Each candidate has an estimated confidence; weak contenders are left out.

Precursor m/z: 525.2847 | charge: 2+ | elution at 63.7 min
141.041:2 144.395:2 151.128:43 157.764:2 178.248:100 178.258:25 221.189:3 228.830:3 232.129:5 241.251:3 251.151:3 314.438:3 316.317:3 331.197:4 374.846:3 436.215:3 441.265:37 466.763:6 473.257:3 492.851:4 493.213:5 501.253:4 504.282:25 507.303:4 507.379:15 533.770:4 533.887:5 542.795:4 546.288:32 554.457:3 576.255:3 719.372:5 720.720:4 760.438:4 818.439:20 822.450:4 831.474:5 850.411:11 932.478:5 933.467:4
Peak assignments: {"y(2)": 232.129, "y(3)": 331.197, "b(4)": 504.282, "y(5)": 546.288, "b(6)": 719.372, "b(7)": 818.439, "b(8)": 932.478}
Peptide call: YLNISQVNV, probability 99%
Error: -0.4 ppm | Bonds covered: 4 of 8 | Protein match: Serine/threonine-protein kinase 17B (STK17B, O94768) | Taxon: Homo sapiens | Measured neutral mass: 1048.555 Da | Order taken from the database: Y1-I4, S5-Q6

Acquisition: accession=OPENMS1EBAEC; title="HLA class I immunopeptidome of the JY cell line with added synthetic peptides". Taxonomy: Homo sapiens. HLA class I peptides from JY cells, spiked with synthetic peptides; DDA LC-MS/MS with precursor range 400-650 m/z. The sample: strain: JY cell line. Enzyme: none (no digestion step). How were the ions fragmented? By CID.